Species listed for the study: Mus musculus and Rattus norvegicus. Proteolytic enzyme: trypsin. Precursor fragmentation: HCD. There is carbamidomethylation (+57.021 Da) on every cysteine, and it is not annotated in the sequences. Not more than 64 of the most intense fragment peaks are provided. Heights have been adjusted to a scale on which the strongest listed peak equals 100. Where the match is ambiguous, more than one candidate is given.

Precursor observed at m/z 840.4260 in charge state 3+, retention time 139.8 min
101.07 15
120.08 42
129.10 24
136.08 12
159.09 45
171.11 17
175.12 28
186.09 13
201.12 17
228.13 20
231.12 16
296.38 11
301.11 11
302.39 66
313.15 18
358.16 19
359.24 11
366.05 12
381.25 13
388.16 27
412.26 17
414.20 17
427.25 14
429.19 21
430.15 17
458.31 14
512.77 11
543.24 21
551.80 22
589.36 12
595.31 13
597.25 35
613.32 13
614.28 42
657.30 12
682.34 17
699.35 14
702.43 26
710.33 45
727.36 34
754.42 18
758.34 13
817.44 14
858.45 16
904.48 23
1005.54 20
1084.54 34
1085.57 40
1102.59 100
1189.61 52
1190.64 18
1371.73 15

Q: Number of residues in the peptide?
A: Length: 22 residues.

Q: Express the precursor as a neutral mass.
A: 2518.256 Da. Working: subtract the proton mass 1.00728 from the m/z, then multiply by 3.

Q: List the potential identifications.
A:
* NSWLQECVLSLSPTSDLMVIAR (prob. 99%)

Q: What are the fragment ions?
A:
m/z 101.07: immonium Q
m/z 159.09: immonium W
m/z 175.12: y1
m/z 201.12: int(LS)
m/z 231.12: int(MV)
m/z 359.24: y3
m/z 388.16: b3
m/z 458.31: y4
m/z 551.80: y10^2+
m/z 589.36: y5
m/z 595.31: y11^2+
m/z 702.43: y6
m/z 758.34: b6
m/z 817.44: y7
m/z 904.48: y8
m/z 1005.54: y9
m/z 1084.54: y10-H2O
m/z 1085.57: y10-NH3
m/z 1102.59: y10
m/z 1189.61: y11
m/z 1371.73: y13-H2O

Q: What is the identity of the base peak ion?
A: Identity of m/z 1102.59: y10 - the last 10 residues (PTSDLMVIAR), charge 1+.